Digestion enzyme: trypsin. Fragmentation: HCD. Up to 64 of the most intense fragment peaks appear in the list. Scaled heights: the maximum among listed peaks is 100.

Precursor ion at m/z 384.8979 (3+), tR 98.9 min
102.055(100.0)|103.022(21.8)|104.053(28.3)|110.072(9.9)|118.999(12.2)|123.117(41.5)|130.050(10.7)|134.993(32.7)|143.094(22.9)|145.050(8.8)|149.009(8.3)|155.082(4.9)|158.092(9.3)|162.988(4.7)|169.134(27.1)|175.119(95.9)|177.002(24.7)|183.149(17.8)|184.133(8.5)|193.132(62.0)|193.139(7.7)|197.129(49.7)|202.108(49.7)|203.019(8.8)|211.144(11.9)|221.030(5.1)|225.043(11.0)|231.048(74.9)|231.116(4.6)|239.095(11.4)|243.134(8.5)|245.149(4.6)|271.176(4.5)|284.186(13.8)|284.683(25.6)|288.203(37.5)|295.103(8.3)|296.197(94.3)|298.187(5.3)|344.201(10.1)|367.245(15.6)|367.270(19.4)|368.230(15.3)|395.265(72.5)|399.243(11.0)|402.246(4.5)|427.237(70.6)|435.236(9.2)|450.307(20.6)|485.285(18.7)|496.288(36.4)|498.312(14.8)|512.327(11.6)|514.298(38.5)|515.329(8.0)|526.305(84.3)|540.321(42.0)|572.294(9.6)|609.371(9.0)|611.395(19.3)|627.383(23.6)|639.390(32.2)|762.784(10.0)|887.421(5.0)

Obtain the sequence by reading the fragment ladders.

Precursor m/z = 384.8979, charge = 3+, neutral mass = 1151.672 Da.

y ladder, starting at 19.018 for water plus a proton, read from the C-terminus:
y1 175.119: +156.101 = R
y2 288.203: +113.084 = L/I
y4 514.298: +226.095 = a gap that fits E + P (order open)
y5 627.383: +113.085 = L/I
Step from the final y ion to the whole peptide (MH+): 525.30 = unidentified residues

b ions, from the N-terminus, starting at a proton (1.007):
b2 197.129: +196.122 = a gap that fits P + V (order open)
b3 296.197: +99.068 = V
b4 395.265: +99.068 = V
b5 526.305: +131.040 = M
b6 639.390: +113.085 = L/I

These steps get as far as [196.122 Da]VVML[226.095 Da]LR, leaving the gaps open. L stands for leucine or isoleucine, which have the same mass.

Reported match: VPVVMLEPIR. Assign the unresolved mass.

196.122 = VP (calculated 196.121)
226.095 = EP (calculated 226.095)
The whole peptide comes to 1151.674 Da, against 1151.672 measured.

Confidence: 0.98
Fragment matches: imm. E at 102.055 | y(1) at 175.119 | b(3) at 296.197 | b(5) at 526.305 | b(4) at 395.265 | PVVM internal at 427.237 | y(3)++ at 193.132 | b(2) at 197.129 | PVVML internal at 540.321 | y(4) at 514.298 | y(2) at 288.203 | y(4)-H2O at 496.288 | b(6) at 639.390 | imm. M at 104.053 | a(2) at 169.134 | y(5) at 627.383 | a(4) at 367.270 | a(6) at 611.395 | PI-CO internal at 183.149 | y(3)-H2O at 367.245 | y(3)-NH3 at 368.230 | a(5) at 498.312 | PI internal at 211.144 | VML internal at 344.201 | y(1)-NH3 at 158.092 | y(5)-H2O at 609.371 | LE internal at 243.134 | VM internal at 231.116 | y(2)-NH3 at 271.176